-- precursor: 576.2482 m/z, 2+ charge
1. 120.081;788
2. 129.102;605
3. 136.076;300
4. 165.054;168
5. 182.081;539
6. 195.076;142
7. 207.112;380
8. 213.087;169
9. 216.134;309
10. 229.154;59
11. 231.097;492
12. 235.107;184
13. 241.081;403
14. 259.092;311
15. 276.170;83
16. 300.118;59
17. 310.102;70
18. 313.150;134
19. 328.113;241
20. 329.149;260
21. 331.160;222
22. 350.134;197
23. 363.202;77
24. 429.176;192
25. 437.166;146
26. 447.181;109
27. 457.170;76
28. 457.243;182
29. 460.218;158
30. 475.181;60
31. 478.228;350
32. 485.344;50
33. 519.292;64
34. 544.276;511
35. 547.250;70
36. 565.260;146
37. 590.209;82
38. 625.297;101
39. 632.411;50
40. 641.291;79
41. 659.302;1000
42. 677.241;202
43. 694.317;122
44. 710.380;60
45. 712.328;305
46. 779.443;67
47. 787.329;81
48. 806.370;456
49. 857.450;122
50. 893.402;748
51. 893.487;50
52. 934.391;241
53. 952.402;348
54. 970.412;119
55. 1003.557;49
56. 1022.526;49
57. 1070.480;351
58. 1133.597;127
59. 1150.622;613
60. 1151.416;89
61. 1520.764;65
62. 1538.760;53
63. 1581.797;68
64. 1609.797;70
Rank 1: EESFDSKFY, probability 99%
Elemental formula: C53H70N10O19
Mass error: -0.0 ppm
Intensity explained: 65%
Source protein: Threonylcarbamoyladenosine tRNA methylthiotransferase (CDKAL1, Q5VV42)
Residues: 444-452
Organism: Homo sapiens
Peaks accounted for:
1. 120.081;788 imm(F)
2. 129.102;605 unassigned
3. 136.076;300 imm(Y)
4. 165.054;168 unassigned
5. 182.081;539 y1
6. 195.076;142 unassigned
7. 207.112;380 int. SF-CO
8. 213.087;169 unassigned
9. 216.134;309 int. SK
10. 229.154;59 unassigned
11. 231.097;492 a2
12. 235.107;184 int. SF
13. 241.081;403 b2-H2O
14. 259.092;311 b2
15. 276.170;83 int. KF
16. 300.118;59 unassigned
17. 310.102;70 unassigned
18. 313.150;134 int. DSK-H2O
19. 328.113;241 b3-H2O
20. 329.149;260 y2
21. 331.160;222 int. DSK
22. 350.134;197 int. SFD
23. 363.202;77 int. SKF
24. 429.176;192 unassigned
25. 437.166;146 int. SFDS
26. 447.181;109 unassigned
27. 457.170;76 unassigned
28. 457.243;182 y3
29. 460.218;158 unassigned
30. 475.181;60 b4-H2O
31. 478.228;350 int. FDSK
32. 485.344;50 unassigned
33. 519.292;64 unassigned
34. 544.276;511 y4
35. 547.250;70 unassigned
36. 565.260;146 unassigned
37. 590.209;82 b5-H2O
38. 625.297;101 unassigned
39. 632.411;50 unassigned
40. 641.291;79 y5-H2O
41. 659.302;1000 y5
42. 677.241;202 b6-H2O
43. 694.317;122 unassigned
44. 710.380;60 unassigned
45. 712.328;305 unassigned
46. 779.443;67 unassigned
47. 787.329;81 unassigned
48. 806.370;456 y6
49. 857.450;122 unassigned
50. 893.402;748 y7
51. 893.487;50 unassigned
52. 934.391;241 unassigned
53. 952.402;348 b8-H2O
54. 970.412;119 b8
55. 1003.557;49 unassigned
56. 1022.526;49 unassigned
57. 1070.480;351 unassigned
58. 1133.597;127 unassigned
59. 1150.622;613 unassigned
60. 1151.416;89 unassigned
61. 1520.764;65 unassigned
62. 1538.760;53 unassigned
63. 1581.797;68 unassigned
64. 1609.797;70 unassigned

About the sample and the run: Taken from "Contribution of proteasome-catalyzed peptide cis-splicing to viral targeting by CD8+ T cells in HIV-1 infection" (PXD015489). The biological material was derived from Homo sapiens. Conditions of this sample: strain: C8166; material: T cell line cells; treatment: HIV-1 IIIB infection; extract: HLA class I-bound peptides (W6/32 immunoprecipitation). Was there a digestion step? No, the peptides were measured without protease treatment. Instrument of acquisition: Orbitrap Fusion Lumos.